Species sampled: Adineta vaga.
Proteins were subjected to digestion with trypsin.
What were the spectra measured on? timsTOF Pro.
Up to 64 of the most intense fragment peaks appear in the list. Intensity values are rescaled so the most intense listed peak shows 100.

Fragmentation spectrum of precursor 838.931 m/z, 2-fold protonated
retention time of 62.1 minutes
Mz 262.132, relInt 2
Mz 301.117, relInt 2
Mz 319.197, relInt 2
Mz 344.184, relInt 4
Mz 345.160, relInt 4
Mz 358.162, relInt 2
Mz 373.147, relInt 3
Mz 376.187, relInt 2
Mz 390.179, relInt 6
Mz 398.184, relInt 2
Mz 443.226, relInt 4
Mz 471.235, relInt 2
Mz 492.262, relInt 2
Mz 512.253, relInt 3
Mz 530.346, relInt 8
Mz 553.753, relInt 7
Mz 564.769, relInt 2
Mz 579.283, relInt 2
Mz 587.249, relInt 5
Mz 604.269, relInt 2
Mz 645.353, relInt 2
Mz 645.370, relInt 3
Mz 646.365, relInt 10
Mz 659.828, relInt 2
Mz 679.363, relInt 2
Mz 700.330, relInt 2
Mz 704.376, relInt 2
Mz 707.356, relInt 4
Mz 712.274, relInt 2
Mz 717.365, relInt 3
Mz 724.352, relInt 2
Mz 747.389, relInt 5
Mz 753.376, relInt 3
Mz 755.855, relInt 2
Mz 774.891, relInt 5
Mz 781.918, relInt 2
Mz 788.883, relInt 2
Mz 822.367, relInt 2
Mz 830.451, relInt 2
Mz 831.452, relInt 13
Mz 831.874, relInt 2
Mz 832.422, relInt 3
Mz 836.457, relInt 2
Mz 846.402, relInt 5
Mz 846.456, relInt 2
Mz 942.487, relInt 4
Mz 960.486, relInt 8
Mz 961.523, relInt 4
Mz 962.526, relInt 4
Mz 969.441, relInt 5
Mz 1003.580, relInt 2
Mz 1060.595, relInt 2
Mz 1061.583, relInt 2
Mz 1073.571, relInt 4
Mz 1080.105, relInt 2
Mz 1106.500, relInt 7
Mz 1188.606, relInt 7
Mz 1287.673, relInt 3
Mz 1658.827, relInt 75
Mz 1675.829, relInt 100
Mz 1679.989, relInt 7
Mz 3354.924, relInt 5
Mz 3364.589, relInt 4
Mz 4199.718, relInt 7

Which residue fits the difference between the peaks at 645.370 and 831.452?
Between the peaks lies a gap of 186.082, matching tryptophan (W), for which the residue mass is 186.079.

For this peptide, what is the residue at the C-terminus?
Arginine (R)

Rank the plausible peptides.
{"QGGFVDLEWDGGLKR": "99%"}

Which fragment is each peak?
* 358.16 = internal DLE
* 373.15 = b4-NH3
* 390.18 = b4
* 471.24 = b5-H2O
* 530.35 = y5
* 587.25 = b6-NH3
* 604.27 = b6
* 645.37 = y6
* 700.33 = b7-NH3
* 717.37 = b7
* 774.89 = y14^2
* 831.45 = y7
* 846.40 = b8
* 942.49 = y8-H2O
* 960.49 = y8
* 1073.57 = y9
* 1188.61 = y10
* 1287.67 = y11